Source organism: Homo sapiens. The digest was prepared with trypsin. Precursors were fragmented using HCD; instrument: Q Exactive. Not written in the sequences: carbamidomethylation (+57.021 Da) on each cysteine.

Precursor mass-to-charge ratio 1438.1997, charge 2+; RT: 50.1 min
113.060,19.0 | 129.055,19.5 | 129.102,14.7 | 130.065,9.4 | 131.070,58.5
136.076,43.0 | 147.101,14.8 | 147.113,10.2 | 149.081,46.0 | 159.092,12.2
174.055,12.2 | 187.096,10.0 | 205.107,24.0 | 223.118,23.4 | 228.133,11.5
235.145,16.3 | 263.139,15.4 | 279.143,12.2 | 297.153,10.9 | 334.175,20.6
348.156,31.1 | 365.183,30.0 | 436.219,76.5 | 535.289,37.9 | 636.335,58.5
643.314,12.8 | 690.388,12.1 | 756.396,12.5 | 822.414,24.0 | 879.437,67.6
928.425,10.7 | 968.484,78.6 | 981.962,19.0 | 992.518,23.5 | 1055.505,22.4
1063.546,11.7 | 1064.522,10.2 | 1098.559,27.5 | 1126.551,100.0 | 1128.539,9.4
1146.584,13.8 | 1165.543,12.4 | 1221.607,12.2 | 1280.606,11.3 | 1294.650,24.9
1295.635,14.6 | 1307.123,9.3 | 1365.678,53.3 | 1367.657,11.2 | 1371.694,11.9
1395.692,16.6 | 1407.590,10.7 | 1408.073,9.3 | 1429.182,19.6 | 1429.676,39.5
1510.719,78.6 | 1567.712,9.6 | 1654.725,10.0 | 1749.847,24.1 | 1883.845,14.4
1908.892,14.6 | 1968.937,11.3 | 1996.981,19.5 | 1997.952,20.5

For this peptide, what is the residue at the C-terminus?
That is lysine (K).

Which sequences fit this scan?
YVLTGRYDSAPATDGSGTALGWTVAW(+31.99)K
Confidence: probable

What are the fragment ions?
b10 1126.551; b8 968.484; b14 1510.719; y3 436.219; y7 879.437; y5 636.335; y13 1365.678; immonium Y 136.076; parent-NH3^2+ 1429.676; y4 535.289; y2-NH3 348.156; y2 365.183; a10 1098.559; b12 1294.650; y17 1749.847; y6 822.414; y8 992.518; b9 1055.505; parent-H2O^2+ 1429.182; b20 1996.981; b13 1395.692; a2 235.145; b2 263.139; y1-H2O 129.102; y10-H2O 1146.584; immonium W 159.092; b6 690.388; y9 1063.546; y1 147.113; y25^2+ 1307.123